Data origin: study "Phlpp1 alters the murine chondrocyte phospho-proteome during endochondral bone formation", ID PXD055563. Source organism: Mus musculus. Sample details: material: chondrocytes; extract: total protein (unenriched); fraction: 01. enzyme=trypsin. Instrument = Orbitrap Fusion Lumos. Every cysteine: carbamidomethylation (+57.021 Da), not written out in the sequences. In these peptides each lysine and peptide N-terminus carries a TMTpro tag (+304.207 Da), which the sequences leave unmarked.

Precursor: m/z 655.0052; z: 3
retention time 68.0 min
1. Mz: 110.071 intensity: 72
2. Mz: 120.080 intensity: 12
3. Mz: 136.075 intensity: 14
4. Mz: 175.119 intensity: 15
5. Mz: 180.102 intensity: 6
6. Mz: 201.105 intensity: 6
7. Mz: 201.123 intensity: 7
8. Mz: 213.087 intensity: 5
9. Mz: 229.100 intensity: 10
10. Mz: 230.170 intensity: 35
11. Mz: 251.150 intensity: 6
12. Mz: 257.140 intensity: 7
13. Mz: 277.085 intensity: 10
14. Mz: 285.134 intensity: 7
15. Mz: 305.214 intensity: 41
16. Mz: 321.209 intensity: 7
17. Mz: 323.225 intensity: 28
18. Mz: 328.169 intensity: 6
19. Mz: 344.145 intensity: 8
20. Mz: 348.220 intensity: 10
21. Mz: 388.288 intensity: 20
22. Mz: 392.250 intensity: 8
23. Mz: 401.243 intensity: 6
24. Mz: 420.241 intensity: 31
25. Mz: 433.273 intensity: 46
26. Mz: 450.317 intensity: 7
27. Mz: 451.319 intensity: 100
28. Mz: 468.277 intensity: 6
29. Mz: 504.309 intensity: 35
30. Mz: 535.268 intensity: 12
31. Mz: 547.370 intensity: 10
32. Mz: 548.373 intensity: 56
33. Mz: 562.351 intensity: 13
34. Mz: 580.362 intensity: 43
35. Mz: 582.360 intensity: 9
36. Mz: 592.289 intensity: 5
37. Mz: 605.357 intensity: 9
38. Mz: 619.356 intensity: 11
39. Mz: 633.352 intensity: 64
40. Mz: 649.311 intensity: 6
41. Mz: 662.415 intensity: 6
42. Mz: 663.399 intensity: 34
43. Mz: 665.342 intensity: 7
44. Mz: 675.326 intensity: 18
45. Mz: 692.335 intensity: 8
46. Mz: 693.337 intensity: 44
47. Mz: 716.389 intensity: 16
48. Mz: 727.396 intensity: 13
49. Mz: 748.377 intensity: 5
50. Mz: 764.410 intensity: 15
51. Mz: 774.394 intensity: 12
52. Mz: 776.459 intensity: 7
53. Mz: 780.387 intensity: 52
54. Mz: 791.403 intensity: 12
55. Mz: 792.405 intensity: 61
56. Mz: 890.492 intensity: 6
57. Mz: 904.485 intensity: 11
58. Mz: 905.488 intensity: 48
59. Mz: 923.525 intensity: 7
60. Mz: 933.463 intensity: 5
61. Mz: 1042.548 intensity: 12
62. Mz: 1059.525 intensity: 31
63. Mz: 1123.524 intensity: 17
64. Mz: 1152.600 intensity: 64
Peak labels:
- 305.214: whole tag
- 344.145: LDD internal
- 433.273: b1
- 451.319: y1
- 504.309: b2
- 562.351: y2-H2O
- 580.362: y2
- 605.357: a3
- 633.352: b3
- 663.399: y3-CH4SO
- 716.389: b4-CH4SO
- 727.396: y3
- 780.387: b4
- 1059.525: b7-CH4SO
- 1123.524: b7
Call: QAEM[+15.9949]LDDLM[+15.9949]EK 99%
Elemental formula: C70[13C]14H141N15[15N]4O29S2; Calculated mass: 1961.9935 Da; Precursor mass error: +0.1 ppm; Backbone bonds with an ion: 8 of 10; From protein: Adenylate kinase 2, mitochondrial (Ak2, Q9WTP6); Protein positions: 107-117; Taxon: Mus musculus; Residues the ladder does not order: L5-D7